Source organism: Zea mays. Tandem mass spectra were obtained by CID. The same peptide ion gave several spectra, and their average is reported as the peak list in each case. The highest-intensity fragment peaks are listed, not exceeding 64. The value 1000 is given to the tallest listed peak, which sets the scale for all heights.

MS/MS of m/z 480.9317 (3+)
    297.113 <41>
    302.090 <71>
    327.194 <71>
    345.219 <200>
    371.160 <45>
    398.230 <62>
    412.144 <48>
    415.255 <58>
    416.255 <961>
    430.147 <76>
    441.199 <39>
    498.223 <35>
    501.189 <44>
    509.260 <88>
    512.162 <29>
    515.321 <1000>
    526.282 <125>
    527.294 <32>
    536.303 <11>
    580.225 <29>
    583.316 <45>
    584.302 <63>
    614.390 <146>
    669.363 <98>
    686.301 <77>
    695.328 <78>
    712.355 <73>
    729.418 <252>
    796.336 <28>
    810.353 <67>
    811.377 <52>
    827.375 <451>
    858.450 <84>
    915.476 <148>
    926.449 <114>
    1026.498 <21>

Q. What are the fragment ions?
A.
- y3 +GIR, 345.22
- y4 +A, 416.26
- y5 +V, 515.32
- y6 +V, 614.39
- y7 +D, 729.42
- y8 +E, 858.45
- y9 +G, 915.48
- b3 +LVN, 327.19
- b4 +A, 398.23
- b5 +Q, 526.28
- b6 +G, 583.32
- b7 +E, 712.36
- b8 +D, 827.38
- b9 +V, 926.45
- y10-NH3, 1026.50
- b5-NH3, 509.26
- b7-NH3, 695.33
- b8-NH3, 810.35
- int. GED, 302.09
- int. NAQG, 371.16
- int. QGED, 430.15
- b5 M+1, 527.29

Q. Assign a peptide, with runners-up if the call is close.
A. LVNAQGEDVVAGIR [secure, 99%]

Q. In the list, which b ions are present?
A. b3, b4, b5, b6, b7, b8 and b9.